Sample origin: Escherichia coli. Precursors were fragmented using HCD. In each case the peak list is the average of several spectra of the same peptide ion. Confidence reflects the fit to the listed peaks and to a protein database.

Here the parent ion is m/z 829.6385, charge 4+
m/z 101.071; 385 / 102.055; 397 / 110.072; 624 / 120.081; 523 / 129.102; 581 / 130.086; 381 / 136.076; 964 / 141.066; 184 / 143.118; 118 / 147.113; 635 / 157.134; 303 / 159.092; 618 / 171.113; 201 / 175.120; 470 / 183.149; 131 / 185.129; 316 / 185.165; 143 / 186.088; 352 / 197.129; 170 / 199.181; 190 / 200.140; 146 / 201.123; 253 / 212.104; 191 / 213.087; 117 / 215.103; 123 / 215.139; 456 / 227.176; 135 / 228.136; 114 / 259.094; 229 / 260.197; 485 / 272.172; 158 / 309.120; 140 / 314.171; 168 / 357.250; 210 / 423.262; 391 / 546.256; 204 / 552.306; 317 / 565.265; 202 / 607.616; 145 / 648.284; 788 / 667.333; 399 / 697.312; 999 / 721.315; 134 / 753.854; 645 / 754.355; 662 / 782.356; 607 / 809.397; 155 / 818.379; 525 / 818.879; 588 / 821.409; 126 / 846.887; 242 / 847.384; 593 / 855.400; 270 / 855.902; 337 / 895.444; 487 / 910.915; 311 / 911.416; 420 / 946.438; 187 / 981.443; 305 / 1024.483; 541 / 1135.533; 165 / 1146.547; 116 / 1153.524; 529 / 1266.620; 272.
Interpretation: DKHM[+15.9949]TADAAAHEVIEGQASALEELDDEYLK, 98%
Calculated monoisotopic mass: 3314.5249 Da | Bond coverage: 16 of 29 | Protein's organism: Escherichia coli | Order taken from the database: D1-V13, S19-A20
Annotated peaks: 147.113 (y1), 260.197 (y2), 423.262 (y3), 552.306 (y4), 667.333 (y5), 782.356 (y6), 895.444 (y7), 1024.483 (y8), 1153.524 (y9), 1266.620 (y10), 697.312 (b13(2+)), 753.854 (b14(2+)), 818.379 (b15(2+)), 846.887 (b16(2+)), 910.915 (b17(2+)), 607.616 (b17(3+)), 946.438 (b18(2+)), 1146.547 (b22(2+)), 129.102 (y1-18), 130.086 (y1-17), 1135.533 (y9-18), 981.443 (b19-17(2+)), 157.134 (internal AL-28), 185.129 (internal AL), 186.088 (internal GQ), 259.094 (internal EE), 314.171 (internal ALE), 101.071 (Imm-Q), 102.055 (Imm-E), 110.072 (Imm-H), 136.076 (Imm-Y), 754.355 (b14(2+) isotope), 818.879 (b15(2+) isotope), 911.416 (b17(2+) isotope)